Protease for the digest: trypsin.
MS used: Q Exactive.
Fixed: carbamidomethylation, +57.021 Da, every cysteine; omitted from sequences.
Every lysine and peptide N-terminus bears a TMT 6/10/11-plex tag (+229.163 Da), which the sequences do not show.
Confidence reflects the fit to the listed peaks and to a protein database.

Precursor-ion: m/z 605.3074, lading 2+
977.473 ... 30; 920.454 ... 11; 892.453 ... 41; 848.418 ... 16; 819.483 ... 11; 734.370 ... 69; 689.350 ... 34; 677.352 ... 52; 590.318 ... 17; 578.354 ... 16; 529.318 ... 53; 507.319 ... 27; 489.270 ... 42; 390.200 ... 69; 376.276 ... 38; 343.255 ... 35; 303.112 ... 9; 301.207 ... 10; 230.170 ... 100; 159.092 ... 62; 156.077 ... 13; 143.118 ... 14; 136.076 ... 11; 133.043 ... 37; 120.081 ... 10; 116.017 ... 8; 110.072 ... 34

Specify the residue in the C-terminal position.
It is threonine (T).

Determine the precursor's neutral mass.
M = (m/z − 1.00728) × 2 = 1208.600 Da.

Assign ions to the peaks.
b1 = 390.200, b2 = 489.270, b3 = 590.318, b4 = 677.352, b5 = 734.370, b6 = 920.454, b7 = 977.473, a6 = 892.453, C(cam) immonium = 133.043, W immonium = 159.092, intact tag = 230.170

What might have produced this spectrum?
  CVTSGWGLT, almost certain

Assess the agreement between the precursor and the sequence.
Error -5.0 ppm vs. calculated m/z 605.3104.

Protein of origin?
chymotrypsin (ctrb.1, Q7SX97), residues 154 to 162 (other genes whose proteins hold it: 1).

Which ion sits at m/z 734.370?
m/z 734.370 = b5; the first 5 residues (CVTSG), charge 1+.

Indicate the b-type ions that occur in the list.
b1, b2, b3, b4, b5, b6 and b7.